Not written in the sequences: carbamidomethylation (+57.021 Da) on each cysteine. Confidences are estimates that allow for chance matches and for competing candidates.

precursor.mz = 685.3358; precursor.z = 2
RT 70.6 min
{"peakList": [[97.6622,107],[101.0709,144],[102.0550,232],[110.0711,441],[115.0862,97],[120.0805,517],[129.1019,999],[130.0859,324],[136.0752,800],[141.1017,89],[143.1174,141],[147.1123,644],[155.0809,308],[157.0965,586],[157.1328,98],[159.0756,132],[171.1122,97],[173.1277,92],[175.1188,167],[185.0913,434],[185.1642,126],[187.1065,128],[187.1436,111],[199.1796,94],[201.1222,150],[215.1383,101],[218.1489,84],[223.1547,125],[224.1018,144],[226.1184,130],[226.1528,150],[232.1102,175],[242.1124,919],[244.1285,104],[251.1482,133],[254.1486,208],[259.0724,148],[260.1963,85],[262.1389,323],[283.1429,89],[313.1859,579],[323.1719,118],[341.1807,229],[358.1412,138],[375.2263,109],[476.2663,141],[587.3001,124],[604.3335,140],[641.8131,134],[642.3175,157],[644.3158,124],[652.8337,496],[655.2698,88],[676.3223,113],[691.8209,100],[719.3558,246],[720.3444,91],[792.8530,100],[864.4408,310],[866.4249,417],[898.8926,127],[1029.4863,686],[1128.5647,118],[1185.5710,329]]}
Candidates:
#1 SPGVYFDQTIDK (prob. 99%)
Mass error: +0.7 ppm
Annotation: {"immonium Q": 101.07, "immonium F": 120.08, "y1-H2O": 129.10, "y1-NH3": 130.09, "immonium Y": 136.08, "y1": 147.11, "internal PG": 155.08, "a2": 157.10, "b2": 185.09, "internal TI-CO": 187.14, "internal TI": 215.14, "b3-H2O": 224.10, "b3": 242.11, "y2-H2O": 244.13, "internal PGV": 254.15, "y2": 262.14, "a4": 313.19, "b4-H2O": 323.17, "b4": 341.18, "y3": 375.23, "y4": 476.27, "y5-NH3": 587.30, "y5": 604.33, "y11(2+)": 641.81, "y11(2+) M+1": 642.32, "precursor-H2O(2+)": 676.32, "y6": 719.36, "y7": 866.42, "y8": 1029.49, "y9": 1128.56, "y10": 1185.57}

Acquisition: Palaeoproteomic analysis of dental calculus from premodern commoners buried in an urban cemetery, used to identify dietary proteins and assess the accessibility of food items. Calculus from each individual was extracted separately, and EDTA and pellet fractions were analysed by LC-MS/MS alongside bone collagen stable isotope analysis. The proteins had been digested by trypsin. MS2 spectra: HCD, acquired on Q Exactive Plus.